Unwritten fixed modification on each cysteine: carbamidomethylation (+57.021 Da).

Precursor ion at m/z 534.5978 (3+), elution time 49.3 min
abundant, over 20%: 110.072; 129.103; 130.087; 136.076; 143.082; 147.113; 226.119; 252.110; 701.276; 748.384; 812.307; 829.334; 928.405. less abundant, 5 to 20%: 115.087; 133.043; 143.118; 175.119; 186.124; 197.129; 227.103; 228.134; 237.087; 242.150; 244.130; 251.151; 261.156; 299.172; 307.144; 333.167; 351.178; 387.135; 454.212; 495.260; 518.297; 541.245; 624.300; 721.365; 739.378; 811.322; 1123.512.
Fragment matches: y1 +K = 147.113, y2 +N = 261.156, y4 +AY = 495.260, y5 +E = 624.300, y9 = 1123.512, b2 +HN = 252.110, b3 +V = 351.178, y1-H2O = 129.103, y1-NH3 = 130.087, y2-NH3 = 244.130, b3-H2O = 333.167, internal-PEC = 387.135, imm(H) = 110.072, imm(C(cam)) = 133.043, imm(Y) = 136.076
Peptide call: HNVKPECLEAYNK (high)
PTMs: only the fixed ones
Chemical formula: C69H108N20O22S
Measured neutral mass: 1600.772 Da
Residues the ladder does not order: H1-N2, P5-L8, A10-Y11

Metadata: Sample species: Homo sapiens. The spectra were recorded with HCD fragmentation.